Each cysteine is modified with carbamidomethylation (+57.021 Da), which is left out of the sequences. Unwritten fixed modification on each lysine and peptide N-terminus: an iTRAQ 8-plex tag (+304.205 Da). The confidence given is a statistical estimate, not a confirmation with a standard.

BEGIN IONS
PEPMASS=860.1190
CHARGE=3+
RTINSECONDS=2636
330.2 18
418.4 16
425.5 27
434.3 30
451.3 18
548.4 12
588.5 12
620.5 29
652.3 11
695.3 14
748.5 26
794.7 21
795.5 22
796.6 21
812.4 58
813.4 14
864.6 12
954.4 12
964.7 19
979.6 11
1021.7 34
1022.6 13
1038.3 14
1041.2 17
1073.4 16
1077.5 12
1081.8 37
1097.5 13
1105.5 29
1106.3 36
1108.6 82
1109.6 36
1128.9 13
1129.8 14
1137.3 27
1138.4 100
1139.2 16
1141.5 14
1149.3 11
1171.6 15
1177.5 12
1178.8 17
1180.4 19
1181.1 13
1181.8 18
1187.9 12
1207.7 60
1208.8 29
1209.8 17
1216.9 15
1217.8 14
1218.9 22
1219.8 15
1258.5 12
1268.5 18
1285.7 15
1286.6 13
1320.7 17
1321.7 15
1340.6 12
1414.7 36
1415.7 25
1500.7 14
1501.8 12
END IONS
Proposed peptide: EM[Oxidation]ACPYSVLVSGDIKER
Certainty: 99%
Modifications: oxidation on M2; Elemental formula: C97[13C]14H184N28[15N]2O35S2; Calculated monoisotopic mass: 2577.3392 Da; Mass error: -1.6 ppm; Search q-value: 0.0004; Neutral mass: 2577.335 Da; Order not shown by the fragments: M2-A3, P5-V8, I14-K15, E16-R17
Fragment matches: 425.5 is y4++ | 434.3 is b1+ | 652.3 is b3+ | 812.4 is b4+ | 813.4 is b4+ M+1 | 964.7 is y5+ | 1021.7 is y6+ | 1022.6 is y6+ M+1 | 1073.4 is y16++ | 1108.6 is y7+ | 1109.6 is y7+ M+1 | 1138.4 is b15++ | 1141.5 is b7-H2O+ | 1207.7 is y8+ | 1208.8 is y8+ M+1 | 1258.5 is b8+ | 1320.7 is y9+ | 1321.7 is y9+ M+1

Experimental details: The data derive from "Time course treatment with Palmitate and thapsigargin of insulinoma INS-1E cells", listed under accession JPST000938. The analysed material came from Rattus rattus. Sample details: material: INS-1E insulinoma cells; strain: INS-1E. Digestion was done with trypsin. Spectra from LTQ Orbitrap Velos, fragmentation method CID. Low-resolution MS/MS; allow 0.5 m/z on fragment masses.